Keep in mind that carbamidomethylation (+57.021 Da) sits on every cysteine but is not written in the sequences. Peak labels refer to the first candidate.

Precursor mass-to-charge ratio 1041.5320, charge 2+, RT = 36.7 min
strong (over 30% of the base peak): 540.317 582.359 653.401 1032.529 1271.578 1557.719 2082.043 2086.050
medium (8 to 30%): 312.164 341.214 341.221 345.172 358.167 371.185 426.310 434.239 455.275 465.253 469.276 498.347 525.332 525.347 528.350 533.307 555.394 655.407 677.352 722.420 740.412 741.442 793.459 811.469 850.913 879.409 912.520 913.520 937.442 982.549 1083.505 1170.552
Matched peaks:
434.239	y4+
533.307	y5+
677.352	y7+
879.409	y9+
1083.505	y11+
1170.552	y12+
1271.578	y13+
1557.719	y17+
525.347	b6+
582.359	b7+
653.401	b8+
811.469	b10+
912.520	b11+
722.420	b9-H2O+
793.459	b10-H2O+
1032.529	precursor-H2O++
2082.043	precursor+
913.520	b11+ isotope
Candidates, best first:
* GLVIAAGASATSFGN[+0.9840]SGSVSATR (fairly high, 85%)
* none of these (very low, 15%)
Monoisotopic mass: 2081.0389 Da | Precursor error: +5.1 ppm | Matched intensity: 60% | Protein match: Autotransporter protein (CCNA_00290, A0A0H3C5K7) | Taxon: Caulobacter vibrioides | Measured neutral mass: 2081.049 Da | Order taken from the database: G1-A6, S9-A10, F13-G14, N15-S16, G17-S18, S20-R23

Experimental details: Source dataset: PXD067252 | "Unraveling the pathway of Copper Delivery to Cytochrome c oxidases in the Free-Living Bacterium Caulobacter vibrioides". Sample origin: Caulobacter vibrioides NA1000. Washed cell pellets lysed by pressure disruption with 0.01% SDS; FASP with DTT/iodoacetamide and overnight trypsin digestion; nanoElute C18 25 cm nano-LC coupled to timsTOF Pro, DDA-PASEF, Mascot search. Recorded for this sample: strain: NA1000; material: whole cells. Proteins were digested with trypsin. Instrument of acquisition: timsTOF Pro.